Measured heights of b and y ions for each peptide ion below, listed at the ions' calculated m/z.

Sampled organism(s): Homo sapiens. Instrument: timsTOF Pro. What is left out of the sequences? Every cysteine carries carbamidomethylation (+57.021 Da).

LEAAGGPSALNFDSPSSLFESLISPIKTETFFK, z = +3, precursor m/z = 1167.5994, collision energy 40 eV
385.208 / 50 b4
442.230 / 100 b5
499.251 / 89 b6
542.297 / 45 y4
683.336 / 47 b8
754.373 / 18 b9
867.457 / 48 b10
981.500 / 42 b11
1197.651 / 57 y10
1317.671 / 63 y23++
1594.313 / 60 y30++

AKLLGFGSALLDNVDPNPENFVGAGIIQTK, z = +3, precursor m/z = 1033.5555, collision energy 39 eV
248.160 / 35 y2
376.219 / 28 y3
426.307 / 43 b4
483.329 / 34 b5
489.303 / 28 y4
630.397 / 21 b6
650.867 / 27 b13++
659.409 / 27 y6
687.375 / 100 y13++
687.419 / 29 b7
700.401 / 29 b14++
730.446 / 30 y7
744.396 / 52 y14++
757.914 / 38 b15++
774.451 / 38 b8
787.467 / 58 y8
792.923 / 34 y15++
845.488 / 27 b9
850.436 / 43 y16++
863.462 / 38 b17++
886.536 / 35 y9
958.572 / 36 b10
976.510 / 40 b19++
1014.505 / 54 y19++
1033.531 / 44 b20++
1033.604 / 58 y10
1071.047 / 40 y20++
1071.656 / 20 b11
1107.066 / 24 b21++
1147.647 / 40 y11
1156.600 / 55 b22++
1186.683 / 14 b12
1220.629 / 31 b24++
1249.140 / 14 b25++
1276.690 / 24 y12
1337.180 / 26 y26++
1373.742 / 36 y13
1399.794 / 17 b14
1426.253 / 23 b28++
1476.777 / 23 b29++
1514.821 / 14 b15
1584.838 / 8 y15

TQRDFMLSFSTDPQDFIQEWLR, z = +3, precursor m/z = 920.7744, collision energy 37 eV
288.203 / 42 y2
474.282 / 90 y3
490.237 / 64 b8++
563.771 / 62 b9++
603.325 / 51 y4
607.287 / 82 b10++
648.310 / 39 b5
657.811 / 100 b11++
666.341 / 41 y10++
715.324 / 36 b12++
723.854 / 59 y11++
731.383 / 40 y5
774.378 / 23 y12++
779.350 / 32 b6
817.894 / 53 y13++
844.468 / 20 y6
885.394 / 69 b15++
891.428 / 58 y14++
892.435 / 42 b7
934.944 / 64 y15++
958.928 / 52 b16++
979.467 / 32 b8
991.536 / 38 y7
1015.470 / 61 b17++
1079.499 / 50 b18++
1106.563 / 35 y8
1126.535 / 44 b9
1130.541 / 36 y18++
1144.020 / 5 b19++
1234.621 / 33 y9
1314.615 / 35 b11
1331.674 / 38 y10
1429.642 / 26 b12
1446.701 / 18 y11

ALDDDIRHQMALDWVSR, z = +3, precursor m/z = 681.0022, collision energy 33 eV
300.155 / 52 b3
468.730 / 100 b8++
532.760 / 45 b9++
547.299 / 36 y4
633.798 / 55 b11++
643.293 / 62 b6
662.326 / 45 y5
756.399 / 51 y12++
775.410 / 36 y6
799.394 / 5 b7
813.912 / 66 y13++
846.447 / 26 y7
871.426 / 50 y14++
928.939 / 49 y15++
936.453 / 10 b8
977.487 / 30 y8
985.481 / 74 y16++
1064.512 / 59 b9

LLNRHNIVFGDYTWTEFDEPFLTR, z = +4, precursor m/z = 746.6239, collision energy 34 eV
389.251 / 56 y3
536.319 / 63 y4
633.372 / 73 y5
634.378 / 100 b5
640.349 / 98 b11++
748.421 / 71 b6
762.414 / 38 y6
865.444 / 53 b14++
877.441 / 56 y7
1024.510 / 73 y8
1111.537 / 60 b18++
1153.552 / 37 y9

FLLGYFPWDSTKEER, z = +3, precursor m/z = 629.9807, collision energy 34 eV
374.244 / 82 b3
525.746 / 58 y8++
574.273 / 100 y9++
647.807 / 45 y10++
662.347 / 34 y5
749.379 / 38 y6
757.849 / 40 y12++
814.391 / 71 y13++
864.406 / 72 y7
1050.485 / 48 y8
1147.538 / 71 y9

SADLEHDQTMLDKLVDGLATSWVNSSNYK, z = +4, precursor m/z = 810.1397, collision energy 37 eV
499.215 / 53 b9++
598.283 / 64 y5
712.326 / 100 y6
713.852 / 6 y13++
768.316 / 48 b7
811.394 / 99 y7
848.914 / 74 b15++
896.374 / 41 b8
934.938 / 58 b17++
997.422 / 47 b9
997.474 / 16 y8
1026.999 / 69 b19++
1084.506 / 36 y9
1185.553 / 33 y10
1540.238 / 6 y27++

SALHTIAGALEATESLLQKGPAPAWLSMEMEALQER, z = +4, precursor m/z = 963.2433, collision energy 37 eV
304.162 / 54 y2
432.220 / 32 y3
510.267 / 46 b5
532.790 / 50 b11++
545.304 / 31 y4
616.341 / 100 y5
623.351 / 18 b6
694.388 / 26 b7
745.384 / 95 y6
751.410 / 36 b8
783.412 / 36 b16++
822.447 / 18 b9
839.954 / 48 b17++
845.900 / 63 y14++
876.424 / 54 y7
903.983 / 33 b18++
935.531 / 5 b10
1005.467 / 29 y8
1080.587 / 42 b22++
1257.671 / 29 b25++
1458.218 / 17 y26++